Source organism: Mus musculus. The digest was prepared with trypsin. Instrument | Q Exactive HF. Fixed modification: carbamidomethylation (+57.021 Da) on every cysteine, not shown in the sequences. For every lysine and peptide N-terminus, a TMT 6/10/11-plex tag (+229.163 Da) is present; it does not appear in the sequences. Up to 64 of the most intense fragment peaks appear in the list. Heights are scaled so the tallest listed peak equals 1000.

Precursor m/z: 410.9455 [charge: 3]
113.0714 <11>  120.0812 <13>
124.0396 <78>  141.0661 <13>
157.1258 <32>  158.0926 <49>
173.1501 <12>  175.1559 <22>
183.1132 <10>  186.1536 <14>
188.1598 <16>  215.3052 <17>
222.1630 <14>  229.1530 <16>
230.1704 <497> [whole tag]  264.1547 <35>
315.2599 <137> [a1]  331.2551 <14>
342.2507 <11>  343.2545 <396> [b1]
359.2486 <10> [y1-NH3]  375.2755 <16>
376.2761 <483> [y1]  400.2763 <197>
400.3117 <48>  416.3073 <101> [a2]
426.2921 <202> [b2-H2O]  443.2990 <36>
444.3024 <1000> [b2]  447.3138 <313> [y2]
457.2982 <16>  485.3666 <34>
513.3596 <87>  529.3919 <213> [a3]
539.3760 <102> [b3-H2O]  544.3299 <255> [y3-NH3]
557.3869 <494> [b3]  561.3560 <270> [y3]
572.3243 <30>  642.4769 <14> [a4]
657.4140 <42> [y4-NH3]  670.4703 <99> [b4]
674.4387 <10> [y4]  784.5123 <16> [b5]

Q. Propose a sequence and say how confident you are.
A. LTLLNAK
Estimated confidence: secure, 99%

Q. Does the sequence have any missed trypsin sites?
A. There are none.